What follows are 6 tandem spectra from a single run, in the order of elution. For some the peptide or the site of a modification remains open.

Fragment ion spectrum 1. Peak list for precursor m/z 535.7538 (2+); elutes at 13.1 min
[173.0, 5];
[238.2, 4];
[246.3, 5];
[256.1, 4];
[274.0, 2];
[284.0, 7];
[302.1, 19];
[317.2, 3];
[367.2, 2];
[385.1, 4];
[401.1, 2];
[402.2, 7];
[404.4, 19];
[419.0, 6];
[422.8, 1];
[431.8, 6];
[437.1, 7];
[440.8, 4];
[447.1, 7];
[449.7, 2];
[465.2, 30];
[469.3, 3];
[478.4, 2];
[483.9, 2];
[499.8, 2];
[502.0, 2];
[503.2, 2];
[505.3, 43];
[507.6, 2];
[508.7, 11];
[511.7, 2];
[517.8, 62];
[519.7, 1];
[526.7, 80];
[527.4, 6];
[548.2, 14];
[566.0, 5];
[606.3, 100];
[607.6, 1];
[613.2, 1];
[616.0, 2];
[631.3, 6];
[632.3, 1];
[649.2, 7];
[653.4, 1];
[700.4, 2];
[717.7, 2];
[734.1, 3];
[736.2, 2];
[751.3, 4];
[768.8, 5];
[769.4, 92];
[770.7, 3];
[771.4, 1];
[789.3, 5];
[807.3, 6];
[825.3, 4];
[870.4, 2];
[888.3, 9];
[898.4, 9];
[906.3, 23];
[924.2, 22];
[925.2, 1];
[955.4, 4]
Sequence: N(+0.98)GEYTTSAVK (near certain, 99%)
Formula: C45H71N11O19 | Precursor error: +0.3 ppm | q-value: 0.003 | Protein: Foldase protein PrsA 1 (prsA1, Q88X05) | Position in protein: 211-220 | Residues whose order the peaks leave open: none
Interpreted peaks:
[173.0, 5] b2;
[238.2, 4] ?;
[246.3, 5] y2;
[256.1, 4] ?;
[274.0, 2] a3;
[284.0, 7] ?;
[302.1, 19] b3;
[317.2, 3] y3;
[367.2, 2] ?;
[385.1, 4] ?;
[401.1, 2] ?;
[402.2, 7] ?;
[404.4, 19] y4;
[419.0, 6] ?;
[422.8, 1] ?;
[431.8, 6] ?;
[437.1, 7] ?;
[440.8, 4] ?;
[447.1, 7] b4-H2O;
[449.7, 2] ?;
[465.2, 30] b4;
[469.3, 3] ?;
[478.4, 2] y9++;
[483.9, 2] ?;
[499.8, 2] ?;
[502.0, 2] ?;
[503.2, 2] ?;
[505.3, 43] y5;
[507.6, 2] ?;
[508.7, 11] ?;
[511.7, 2] ?;
[517.8, 62] ?;
[519.7, 1] ?;
[526.7, 80] precursor-H2O++;
[527.4, 6] ?;
[548.2, 14] b5-H2O;
[566.0, 5] ?;
[606.3, 100] y6;
[607.6, 1] ?;
[613.2, 1] ?;
[616.0, 2] ?;
[631.3, 6] ?;
[632.3, 1] ?;
[649.2, 7] b6-H2O;
[653.4, 1] ?;
[700.4, 2] ?;
[717.7, 2] ?;
[734.1, 3] ?;
[736.2, 2] ?;
[751.3, 4] y7-H2O;
[768.8, 5] ?;
[769.4, 92] y7;
[770.7, 3] ?;
[771.4, 1] ?;
[789.3, 5] ?;
[807.3, 6] b8-H2O;
[825.3, 4] b8;
[870.4, 2] ?;
[888.3, 9] ?;
[898.4, 9] y8;
[906.3, 23] b9-H2O;
[924.2, 22] b9;
[925.2, 1] b9 13C;
[955.4, 4] y9

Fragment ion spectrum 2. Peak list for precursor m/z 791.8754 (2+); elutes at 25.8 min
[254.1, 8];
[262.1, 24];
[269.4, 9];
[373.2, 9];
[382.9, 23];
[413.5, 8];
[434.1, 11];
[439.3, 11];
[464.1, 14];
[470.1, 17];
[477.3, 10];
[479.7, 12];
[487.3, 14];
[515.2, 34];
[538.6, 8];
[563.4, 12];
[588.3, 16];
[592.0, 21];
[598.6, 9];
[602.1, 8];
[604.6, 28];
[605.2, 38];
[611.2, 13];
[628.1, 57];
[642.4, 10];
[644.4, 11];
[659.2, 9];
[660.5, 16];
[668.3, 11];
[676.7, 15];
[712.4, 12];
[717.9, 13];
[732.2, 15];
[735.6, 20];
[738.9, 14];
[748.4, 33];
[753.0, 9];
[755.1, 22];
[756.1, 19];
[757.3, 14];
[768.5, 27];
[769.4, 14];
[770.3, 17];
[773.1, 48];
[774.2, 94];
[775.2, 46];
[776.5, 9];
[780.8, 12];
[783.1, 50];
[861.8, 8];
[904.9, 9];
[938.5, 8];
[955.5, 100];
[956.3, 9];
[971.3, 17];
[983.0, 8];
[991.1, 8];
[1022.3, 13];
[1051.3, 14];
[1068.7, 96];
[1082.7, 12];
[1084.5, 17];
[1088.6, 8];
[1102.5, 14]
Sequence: N(+0.98)GNDIIYTQVSDSR (long shot, 35%) / NGN(+0.98)DIIYTQVSDSR (long shot, 20%) / other (toss-up, 45%)
Interpreted peaks for the leading candidate:
[254.1, 8] ?;
[262.1, 24] y2;
[269.4, 9] ?;
[373.2, 9] ?;
[382.9, 23] ?;
[413.5, 8] ?;
[434.1, 11] ?;
[439.3, 11] ?;
[464.1, 14] y4;
[470.1, 17] ?;
[477.3, 10] ?;
[479.7, 12] ?;
[487.3, 14] a5;
[515.2, 34] b5;
[538.6, 8] ?;
[563.4, 12] ?;
[588.3, 16] ?;
[592.0, 21] ?;
[598.6, 9] ?;
[602.1, 8] ?;
[604.6, 28] ?;
[605.2, 38] ?;
[611.2, 13] b6-NH3;
[628.1, 57] b6;
[642.4, 10] ?;
[644.4, 11] ?;
[659.2, 9] ?;
[660.5, 16] ?;
[668.3, 11] ?;
[676.7, 15] ?;
[712.4, 12] ?;
[717.9, 13] ?;
[732.2, 15] ?;
[735.6, 20] ?;
[738.9, 14] ?;
[748.4, 33] ?;
[753.0, 9] ?;
[755.1, 22] ?;
[756.1, 19] ?;
[757.3, 14] ?;
[768.5, 27] ?;
[769.4, 14] ?;
[770.3, 17] ?;
[773.1, 48] ?;
[774.2, 94] ?;
[775.2, 46] ?;
[776.5, 9] ?;
[780.8, 12] ?;
[783.1, 50] precursor-H2O++;
[861.8, 8] ?;
[904.9, 9] ?;
[938.5, 8] ?;
[955.5, 100] y8;
[956.3, 9] y8 13C;
[971.3, 17] ?;
[983.0, 8] ?;
[991.1, 8] ?;
[1022.3, 13] ?;
[1051.3, 14] ?;
[1068.7, 96] y9;
[1082.7, 12] ?;
[1084.5, 17] ?;
[1088.6, 8] ?;
[1102.5, 14] b10-NH3

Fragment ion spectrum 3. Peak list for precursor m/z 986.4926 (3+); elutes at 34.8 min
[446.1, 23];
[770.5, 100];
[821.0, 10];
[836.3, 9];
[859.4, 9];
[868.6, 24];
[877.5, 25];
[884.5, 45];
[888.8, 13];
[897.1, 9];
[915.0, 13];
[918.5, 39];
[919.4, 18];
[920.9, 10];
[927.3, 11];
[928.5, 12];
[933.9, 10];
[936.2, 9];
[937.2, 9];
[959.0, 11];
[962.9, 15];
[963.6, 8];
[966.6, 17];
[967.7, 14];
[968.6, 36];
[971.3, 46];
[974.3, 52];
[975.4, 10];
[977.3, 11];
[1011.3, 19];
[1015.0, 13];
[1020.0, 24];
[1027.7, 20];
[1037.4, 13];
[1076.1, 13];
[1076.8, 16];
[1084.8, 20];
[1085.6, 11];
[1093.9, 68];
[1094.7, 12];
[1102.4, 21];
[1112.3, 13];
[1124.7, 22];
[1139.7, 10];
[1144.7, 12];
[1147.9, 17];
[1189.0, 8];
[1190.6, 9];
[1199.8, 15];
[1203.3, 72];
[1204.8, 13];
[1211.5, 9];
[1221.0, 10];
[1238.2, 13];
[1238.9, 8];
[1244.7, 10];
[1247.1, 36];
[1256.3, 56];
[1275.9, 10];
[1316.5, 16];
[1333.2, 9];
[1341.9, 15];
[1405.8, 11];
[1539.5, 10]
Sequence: VDLSKFDISTM(+15.99)TGQTITMSNPNIGNQK at M+1 (near certain, 98%)
Formula: C124H206N34O45S2 | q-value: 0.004 | Protein: Extracellular protein, cell-wall anchored (lp_2145, F9UQ85) | Position in protein: 363-389 | Residues whose order the peaks leave open: V1-D7, S9-Q14, P21-N22, G24-N25
Interpreted peaks:
[446.1, 23] y4;
[770.5, 100] y7 or b14++;
[821.0, 10] b15++;
[836.3, 9] ?;
[859.4, 9] ?;
[868.6, 24] ?;
[877.5, 25] b16++;
[884.5, 45] y8;
[888.8, 13] ?;
[897.1, 9] ?;
[915.0, 13] ?;
[918.5, 39] b8;
[919.4, 18] b8 13C;
[920.9, 10] ?;
[927.3, 11] ?;
[928.5, 12] ?;
[933.9, 10] ?;
[936.2, 9] ?;
[937.2, 9] ?;
[959.0, 11] ?;
[962.9, 15] ?;
[963.6, 8] ?;
[966.6, 17] ?;
[967.7, 14] ?;
[968.6, 36] ?;
[971.3, 46] y9;
[974.3, 52] ?;
[975.4, 10] ?;
[977.3, 11] ?;
[1011.3, 19] ?;
[1015.0, 13] ?;
[1020.0, 24] y19++;
[1027.7, 20] ?;
[1037.4, 13] b19++;
[1076.1, 13] ?;
[1076.8, 16] y20++;
[1084.8, 20] ?;
[1085.6, 11] ?;
[1093.9, 68] b20++;
[1094.7, 12] ?;
[1102.4, 21] y10;
[1112.3, 13] ?;
[1124.7, 22] ?;
[1139.7, 10] ?;
[1144.7, 12] ?;
[1147.9, 17] ?;
[1189.0, 8] ?;
[1190.6, 9] b22-H2O++;
[1199.8, 15] b22++;
[1203.3, 72] y11;
[1204.8, 13] ?;
[1211.5, 9] ?;
[1221.0, 10] ?;
[1238.2, 13] ?;
[1238.9, 8] ?;
[1244.7, 10] ?;
[1247.1, 36] b23-H2O++;
[1256.3, 56] b23++;
[1275.9, 10] ?;
[1316.5, 16] y12;
[1333.2, 9] ?;
[1341.9, 15] b25++;
[1405.8, 11] b26++;
[1539.5, 10] b14

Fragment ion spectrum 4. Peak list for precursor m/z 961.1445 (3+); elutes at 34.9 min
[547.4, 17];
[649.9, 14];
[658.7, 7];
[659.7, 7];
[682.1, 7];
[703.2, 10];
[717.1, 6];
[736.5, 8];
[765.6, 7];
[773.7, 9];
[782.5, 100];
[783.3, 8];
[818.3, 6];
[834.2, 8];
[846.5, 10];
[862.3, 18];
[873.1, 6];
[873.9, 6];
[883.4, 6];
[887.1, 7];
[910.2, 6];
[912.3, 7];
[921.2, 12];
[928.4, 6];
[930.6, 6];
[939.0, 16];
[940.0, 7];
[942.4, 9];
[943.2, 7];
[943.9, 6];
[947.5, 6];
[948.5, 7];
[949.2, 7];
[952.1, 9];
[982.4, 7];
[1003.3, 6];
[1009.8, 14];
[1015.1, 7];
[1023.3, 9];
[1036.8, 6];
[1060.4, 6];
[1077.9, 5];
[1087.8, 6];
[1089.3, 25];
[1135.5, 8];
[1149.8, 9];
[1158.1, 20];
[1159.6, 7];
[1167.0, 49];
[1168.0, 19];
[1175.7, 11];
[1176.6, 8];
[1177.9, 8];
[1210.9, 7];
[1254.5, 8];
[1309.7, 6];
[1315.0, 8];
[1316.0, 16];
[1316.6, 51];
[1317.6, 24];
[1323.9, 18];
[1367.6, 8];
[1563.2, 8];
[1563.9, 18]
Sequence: VYSHLM(+15.99)DPQTGAPYQNNLMGVSIISK at M+2 (likely, 80%) / VYSHLM(+15.99)DPQ(+0.98)TGAPYQNNLMGVSIISK at M+1 (long shot, 5%)
Protein: FAD:protein FMN transferase (apbE1, F9UMN9) | Position in protein: 302-327
Interpreted peaks for the leading candidate:
[547.4, 17] y5;
[649.9, 14] ?;
[658.7, 7] ?;
[659.7, 7] ?;
[682.1, 7] ?;
[703.2, 10] y7;
[717.1, 6] ?;
[736.5, 8] ?;
[765.6, 7] ?;
[773.7, 9] ?;
[782.5, 100] y14++;
[783.3, 8] ?;
[818.3, 6] ?;
[834.2, 8] ?;
[846.5, 10] y16++;
[862.3, 18] b7;
[873.1, 6] ?;
[873.9, 6] ?;
[883.4, 6] ?;
[887.1, 7] ?;
[910.2, 6] ?;
[912.3, 7] ?;
[921.2, 12] ?;
[928.4, 6] ?;
[930.6, 6] y9-NH3;
[939.0, 16] ?;
[940.0, 7] ?;
[942.4, 9] ?;
[943.2, 7] ?;
[943.9, 6] ?;
[947.5, 6] y9;
[948.5, 7] ?;
[949.2, 7] ?;
[952.1, 9] y18-H2O++;
[982.4, 7] ?;
[1003.3, 6] ?;
[1009.8, 14] y19++;
[1015.1, 7] ?;
[1023.3, 9] b18++;
[1036.8, 6] ?;
[1060.4, 6] ?;
[1077.9, 5] ?;
[1087.8, 6] ?;
[1089.3, 25] b19++;
[1135.5, 8] ?;
[1149.8, 9] ?;
[1158.1, 20] b21-H2O++;
[1159.6, 7] ?;
[1167.0, 49] b21++;
[1168.0, 19] ?;
[1175.7, 11] y11;
[1176.6, 8] y11 13C;
[1177.9, 8] ?;
[1210.9, 7] ?;
[1254.5, 8] ?;
[1309.7, 6] ?;
[1315.0, 8] ?;
[1316.0, 16] ?;
[1316.6, 51] b12;
[1317.6, 24] b12 13C;
[1323.9, 18] b24++;
[1367.6, 8] ?;
[1563.2, 8] ?;
[1563.9, 18] y14

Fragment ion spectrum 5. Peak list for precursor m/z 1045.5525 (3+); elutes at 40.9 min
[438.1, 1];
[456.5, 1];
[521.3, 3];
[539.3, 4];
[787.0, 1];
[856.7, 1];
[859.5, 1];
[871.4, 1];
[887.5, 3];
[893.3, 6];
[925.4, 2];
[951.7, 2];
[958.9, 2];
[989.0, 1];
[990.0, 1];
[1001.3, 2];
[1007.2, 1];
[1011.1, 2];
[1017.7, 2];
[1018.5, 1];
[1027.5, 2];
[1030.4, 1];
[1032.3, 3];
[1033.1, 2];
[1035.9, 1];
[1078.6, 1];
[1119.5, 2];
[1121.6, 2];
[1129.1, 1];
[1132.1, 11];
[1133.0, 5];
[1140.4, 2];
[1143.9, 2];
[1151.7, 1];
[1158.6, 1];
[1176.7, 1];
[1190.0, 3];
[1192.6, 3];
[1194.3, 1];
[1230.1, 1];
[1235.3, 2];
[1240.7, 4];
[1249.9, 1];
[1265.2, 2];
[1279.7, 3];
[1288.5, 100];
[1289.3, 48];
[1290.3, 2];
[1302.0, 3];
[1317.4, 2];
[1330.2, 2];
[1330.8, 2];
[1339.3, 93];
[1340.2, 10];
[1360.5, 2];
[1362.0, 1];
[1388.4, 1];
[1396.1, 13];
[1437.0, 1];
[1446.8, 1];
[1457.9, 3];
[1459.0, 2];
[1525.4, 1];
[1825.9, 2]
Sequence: LGATITPTDSFQQSIDLVSQGRVAGTIN(+0.98)SR at M+1 (likely, 65%) / LGATITPTDSFQQSIDLVSQ(+0.98)GRVAGTINSR at M+1 (long shot, 10%) / LGATITPTDSFQQ(+0.98)SIDLVSQGRVAGTINSR at M+1 (long shot, 10%) / other (long shot, 15%)
Protein: Cystine ABC transporter, substrate binding protein (lp_3209, F9UTB5) | Position in protein: 166-195
Interpreted peaks for the leading candidate:
[438.1, 1] ?;
[456.5, 1] ?;
[521.3, 3] ?;
[539.3, 4] b6-H2O;
[787.0, 1] ?;
[856.7, 1] ?;
[859.5, 1] ?;
[871.4, 1] ?;
[887.5, 3] y17++;
[893.3, 6] ?;
[925.4, 2] ?;
[951.7, 2] y18++;
[958.9, 2] ?;
[989.0, 1] ?;
[990.0, 1] ?;
[1001.3, 2] ?;
[1007.2, 1] ?;
[1011.1, 2] ?;
[1017.7, 2] ?;
[1018.5, 1] ?;
[1027.5, 2] ?;
[1030.4, 1] ?;
[1032.3, 3] ?;
[1033.1, 2] ?;
[1035.9, 1] ?;
[1078.6, 1] ?;
[1119.5, 2] ?;
[1121.6, 2] ?;
[1129.1, 1] ?;
[1132.1, 11] ?;
[1133.0, 5] ?;
[1140.4, 2] ?;
[1143.9, 2] ?;
[1151.7, 1] ?;
[1158.6, 1] ?;
[1176.7, 1] ?;
[1190.0, 3] y22++;
[1192.6, 3] ?;
[1194.3, 1] ?;
[1230.1, 1] ?;
[1235.3, 2] ?;
[1240.7, 4] y23++;
[1249.9, 1] ?;
[1265.2, 2] ?;
[1279.7, 3] ?;
[1288.5, 100] ?;
[1289.3, 48] ?;
[1290.3, 2] ?;
[1302.0, 3] ?;
[1317.4, 2] ?;
[1330.2, 2] ?;
[1330.8, 2] ?;
[1339.3, 93] y25++;
[1340.2, 10] ?;
[1360.5, 2] ?;
[1362.0, 1] ?;
[1388.4, 1] ?;
[1396.1, 13] y26++;
[1437.0, 1] ?;
[1446.8, 1] ?;
[1457.9, 3] ?;
[1459.0, 2] ?;
[1525.4, 1] ?;
[1825.9, 2] ?

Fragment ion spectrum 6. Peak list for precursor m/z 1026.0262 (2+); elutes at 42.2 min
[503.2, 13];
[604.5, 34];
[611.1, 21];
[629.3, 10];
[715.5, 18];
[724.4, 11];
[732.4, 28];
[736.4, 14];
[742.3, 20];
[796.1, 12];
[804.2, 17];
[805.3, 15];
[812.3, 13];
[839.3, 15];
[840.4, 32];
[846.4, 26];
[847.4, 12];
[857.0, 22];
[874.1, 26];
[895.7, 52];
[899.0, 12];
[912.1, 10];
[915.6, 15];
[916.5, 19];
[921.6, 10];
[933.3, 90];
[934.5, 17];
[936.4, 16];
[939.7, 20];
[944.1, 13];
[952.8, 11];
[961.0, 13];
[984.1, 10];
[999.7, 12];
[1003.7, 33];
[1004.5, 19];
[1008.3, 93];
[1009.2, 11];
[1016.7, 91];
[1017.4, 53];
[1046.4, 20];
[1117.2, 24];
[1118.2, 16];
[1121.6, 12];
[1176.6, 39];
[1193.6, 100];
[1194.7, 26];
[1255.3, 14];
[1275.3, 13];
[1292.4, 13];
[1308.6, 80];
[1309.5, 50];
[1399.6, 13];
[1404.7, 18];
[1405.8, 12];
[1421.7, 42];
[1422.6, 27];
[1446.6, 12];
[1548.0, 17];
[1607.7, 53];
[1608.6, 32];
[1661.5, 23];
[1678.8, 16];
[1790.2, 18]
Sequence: TAAQAWLDFISNKTNQNK at M+1 (near certain, 99%)
Formula: C90H140N26O29 | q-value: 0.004 | Protein: Maltodextrin-binding protein (mdxE, F9USY7) | Position in protein: 313-330 | Residues whose order the peaks leave open: T1-A2, A3-Q4, N15-Q16, N17-K18
Interpreted peaks:
[503.2, 13] y4;
[604.5, 34] y5;
[611.1, 21] b6-H2O;
[629.3, 10] b6;
[715.5, 18] ?;
[724.4, 11] b7-H2O;
[732.4, 28] y6;
[736.4, 14] ?;
[742.3, 20] b7;
[796.1, 12] ?;
[804.2, 17] ?;
[805.3, 15] ?;
[812.3, 13] ?;
[839.3, 15] b8-H2O;
[840.4, 32] b8-NH3 or y14++;
[846.4, 26] y7;
[847.4, 12] y7 13C;
[857.0, 22] ?;
[874.1, 26] ?;
[895.7, 52] b16++;
[899.0, 12] ?;
[912.1, 10] ?;
[915.6, 15] ?;
[916.5, 19] ?;
[921.6, 10] ?;
[933.3, 90] y8;
[934.5, 17] y8 13C;
[936.4, 16] ?;
[939.7, 20] y16++;
[944.1, 13] ?;
[952.8, 11] ?;
[961.0, 13] ?;
[984.1, 10] ?;
[999.7, 12] ?;
[1003.7, 33] ?;
[1004.5, 19] ?;
[1008.3, 93] ?;
[1009.2, 11] ?;
[1016.7, 91] precursor-H2O++;
[1017.4, 53] precursor-NH3++;
[1046.4, 20] y9;
[1117.2, 24] ?;
[1118.2, 16] ?;
[1121.6, 12] ?;
[1176.6, 39] ?;
[1193.6, 100] y10;
[1194.7, 26] y10 13C;
[1255.3, 14] ?;
[1275.3, 13] ?;
[1292.4, 13] ?;
[1308.6, 80] y11;
[1309.5, 50] y11 13C;
[1399.6, 13] ?;
[1404.7, 18] y12-NH3;
[1405.8, 12] y12-NH3 13C;
[1421.7, 42] y12;
[1422.6, 27] y12 13C;
[1446.6, 12] b13;
[1548.0, 17] ?;
[1607.7, 53] y13;
[1608.6, 32] y13 13C;
[1661.5, 23] ?;
[1678.8, 16] y14;
[1790.2, 18] ?

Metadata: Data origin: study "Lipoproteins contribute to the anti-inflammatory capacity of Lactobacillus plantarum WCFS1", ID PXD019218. The sample material stems from Lactiplantibacillus plantarum WCFS1. Recorded for this sample: strain: WCFS1; material: culture supernatant proteins; medium: chemically defined medium; extract: TCA precipitation, SDS-PAGE gel slices; genotype: lgt deletion mutant; fraction: gel slice 5. Proteins were digested with trypsin. The peptide ions were fragmented by CID; the mass spectrometer was LTQ Orbitrap. Low-resolution MS/MS; allow 0.5 m/z on fragment masses.